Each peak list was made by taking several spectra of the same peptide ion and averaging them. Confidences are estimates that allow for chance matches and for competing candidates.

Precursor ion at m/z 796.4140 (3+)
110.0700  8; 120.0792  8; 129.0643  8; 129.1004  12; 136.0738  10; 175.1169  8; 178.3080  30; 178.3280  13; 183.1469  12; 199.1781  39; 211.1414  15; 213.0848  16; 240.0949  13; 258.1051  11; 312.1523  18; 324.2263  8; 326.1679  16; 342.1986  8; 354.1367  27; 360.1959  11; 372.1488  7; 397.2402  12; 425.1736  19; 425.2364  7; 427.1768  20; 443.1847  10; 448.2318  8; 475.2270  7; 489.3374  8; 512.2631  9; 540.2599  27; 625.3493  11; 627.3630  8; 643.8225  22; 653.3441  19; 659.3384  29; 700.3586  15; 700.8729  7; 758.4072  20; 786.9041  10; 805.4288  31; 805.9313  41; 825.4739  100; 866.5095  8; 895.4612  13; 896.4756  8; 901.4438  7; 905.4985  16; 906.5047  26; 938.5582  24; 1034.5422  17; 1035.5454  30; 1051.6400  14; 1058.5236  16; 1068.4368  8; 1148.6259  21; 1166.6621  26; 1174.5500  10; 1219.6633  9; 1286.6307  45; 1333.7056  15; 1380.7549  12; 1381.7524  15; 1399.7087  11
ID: LLLSEAC(+47.98)PLILDYHVALDNAR (prob. 99%)
Molecular formula: C105H171N27O34S
Intensity explained: 33%
Order taken from the database: L1-A6, P8-L9, L11-D12, A16-D18, N19-A20
Identified fragments: immonium H 110.0700, immonium Y 136.0738, y1 175.1169, a2 199.1781, int. PLI 324.2263, int. ILD 342.1986, y3 360.1959, y8++ 448.2318, b6 627.3630, y11++ 643.8225, y6 659.3384, y12++ 700.3586, y7 758.4072, y14++ 805.4288, y14++ M+1 805.9313, y8 895.4612, y8 M+1 896.4756, y9 1058.5236, y11 1286.6307, y12 1399.7087

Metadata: This sample is of Escherichia coli origin. Fragmentation used: HCD.